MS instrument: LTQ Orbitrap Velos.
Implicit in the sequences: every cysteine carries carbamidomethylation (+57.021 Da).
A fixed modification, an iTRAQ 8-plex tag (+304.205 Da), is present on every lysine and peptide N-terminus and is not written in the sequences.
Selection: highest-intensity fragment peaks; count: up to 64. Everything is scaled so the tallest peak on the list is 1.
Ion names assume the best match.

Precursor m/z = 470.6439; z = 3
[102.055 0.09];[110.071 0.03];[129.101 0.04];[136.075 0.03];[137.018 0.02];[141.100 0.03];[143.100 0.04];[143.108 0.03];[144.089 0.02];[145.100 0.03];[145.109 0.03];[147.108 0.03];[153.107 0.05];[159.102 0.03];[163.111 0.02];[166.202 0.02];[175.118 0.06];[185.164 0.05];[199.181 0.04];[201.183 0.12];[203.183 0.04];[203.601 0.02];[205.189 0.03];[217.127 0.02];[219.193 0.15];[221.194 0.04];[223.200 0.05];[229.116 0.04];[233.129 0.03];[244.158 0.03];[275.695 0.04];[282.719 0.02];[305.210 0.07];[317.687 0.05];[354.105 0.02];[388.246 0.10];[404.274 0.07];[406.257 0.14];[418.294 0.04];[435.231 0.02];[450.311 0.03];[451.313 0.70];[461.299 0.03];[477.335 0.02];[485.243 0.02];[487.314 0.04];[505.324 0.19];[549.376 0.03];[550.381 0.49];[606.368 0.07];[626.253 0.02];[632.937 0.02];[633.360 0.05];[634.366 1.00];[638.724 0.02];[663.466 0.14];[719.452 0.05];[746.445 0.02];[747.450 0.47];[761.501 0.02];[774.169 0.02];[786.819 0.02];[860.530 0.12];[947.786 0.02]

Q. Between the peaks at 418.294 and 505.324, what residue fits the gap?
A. The separation is 87.030, consistent with serine (S) at residue mass 87.032.

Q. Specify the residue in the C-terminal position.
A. Lysine (K)

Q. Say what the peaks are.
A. 451.313: y1 +K, 550.381: y2 +V, 275.695: y2²⁺, 663.466: y3 +L, 418.294: b1 +L, 505.324: b2 +S, 634.366: b3 +E, 747.450: b4 +L, 860.530: b5 +L, 487.314: b2-H2O, 477.335: a2, 606.368: a3, 719.452: a4, 102.055: E immonium, 305.210: cleaved tag

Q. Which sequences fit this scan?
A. LSELLVK, probability 0.99